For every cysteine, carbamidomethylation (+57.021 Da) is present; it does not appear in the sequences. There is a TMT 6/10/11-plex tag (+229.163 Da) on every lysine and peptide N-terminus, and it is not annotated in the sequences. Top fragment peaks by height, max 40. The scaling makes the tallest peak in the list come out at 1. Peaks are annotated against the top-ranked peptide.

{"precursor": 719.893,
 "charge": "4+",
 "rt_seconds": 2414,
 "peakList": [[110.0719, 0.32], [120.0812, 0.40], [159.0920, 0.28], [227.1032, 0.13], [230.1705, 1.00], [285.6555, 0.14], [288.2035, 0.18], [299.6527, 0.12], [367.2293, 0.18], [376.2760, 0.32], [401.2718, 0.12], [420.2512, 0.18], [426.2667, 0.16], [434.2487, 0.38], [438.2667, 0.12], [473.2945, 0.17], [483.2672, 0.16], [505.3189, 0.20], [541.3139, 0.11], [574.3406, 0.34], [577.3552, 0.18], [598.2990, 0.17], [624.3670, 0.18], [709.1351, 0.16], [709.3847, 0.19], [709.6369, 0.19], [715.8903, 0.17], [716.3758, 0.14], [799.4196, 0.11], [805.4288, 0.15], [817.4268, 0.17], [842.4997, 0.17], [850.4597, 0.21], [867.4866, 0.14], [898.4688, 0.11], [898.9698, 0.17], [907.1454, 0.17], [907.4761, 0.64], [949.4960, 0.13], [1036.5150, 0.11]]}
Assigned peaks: 120.08 imm F, 159.09 imm W, 227.10 internal PE, 230.17 cleaved tag, 376.28 y1, 426.27 b2-17, 434.25 b6^2, 473.29 y2, 541.31 b8^2, 574.34 y3, 624.37 b4-17, 805.43 y10^2, 850.46 y5, 867.49 b6, 898.47 y11^2, 898.97 y11^2 iso1, 907.48 y6, 1036.52 y7
Candidate: GRPTPEITWSKEEGEFTD(-h2o)K
Confidence in the match: fairly high, 90%
PTMs: dehydration on D18 | Share of listed intensity explained: 58% | Source protein: Titin (Ttn, A2ASS6) | Taxon: Mus musculus | Observed mass: 2875.543 Da

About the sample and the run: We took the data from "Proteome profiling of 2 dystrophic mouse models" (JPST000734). The sample originates from Mus musculus. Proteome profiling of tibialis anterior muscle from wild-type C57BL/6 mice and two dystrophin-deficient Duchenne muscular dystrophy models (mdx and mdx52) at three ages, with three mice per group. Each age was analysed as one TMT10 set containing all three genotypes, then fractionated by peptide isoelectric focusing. Sample details: strain: C57BL/6 background; material: tibialis anterior muscle; health: mixed: healthy and Duchenne muscular dystrophy models; time: 16 weeks of age; multiplexed genotypes: wild type, mdx, mdx52 (3 mice each); fraction: IEF fraction 63. The digesting enzyme was trypsin. Instrument: Q Exactive, HCD.